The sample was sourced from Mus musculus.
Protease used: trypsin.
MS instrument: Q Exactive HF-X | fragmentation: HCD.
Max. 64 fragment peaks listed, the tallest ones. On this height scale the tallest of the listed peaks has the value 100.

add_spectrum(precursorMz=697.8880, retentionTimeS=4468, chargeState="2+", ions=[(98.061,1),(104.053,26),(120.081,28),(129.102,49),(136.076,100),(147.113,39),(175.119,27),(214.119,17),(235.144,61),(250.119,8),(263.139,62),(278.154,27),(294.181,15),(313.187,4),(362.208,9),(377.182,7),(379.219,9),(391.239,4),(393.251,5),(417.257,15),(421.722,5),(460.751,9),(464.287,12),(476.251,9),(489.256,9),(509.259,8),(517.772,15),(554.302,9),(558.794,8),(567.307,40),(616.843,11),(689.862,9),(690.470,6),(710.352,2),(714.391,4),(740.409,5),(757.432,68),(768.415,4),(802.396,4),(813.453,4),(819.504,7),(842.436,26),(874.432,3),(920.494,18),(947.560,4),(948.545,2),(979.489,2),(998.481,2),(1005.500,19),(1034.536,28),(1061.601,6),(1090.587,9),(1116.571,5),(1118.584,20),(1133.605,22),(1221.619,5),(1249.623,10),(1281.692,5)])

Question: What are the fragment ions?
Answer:
147.113 y1
294.181 y2
393.251 y3
464.287 y4
819.504 y7
947.560 y8
1061.601 y9
1281.692 y11
129.102 y1-H2O
120.081 imm. F
136.076 imm. Y

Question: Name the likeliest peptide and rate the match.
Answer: IGYNQELIAVFK
ID confidence: 99%

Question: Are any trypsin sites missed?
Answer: Zero missed sites.

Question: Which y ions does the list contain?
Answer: y1, y2, y3, y4, y7, y8, y9 and y11.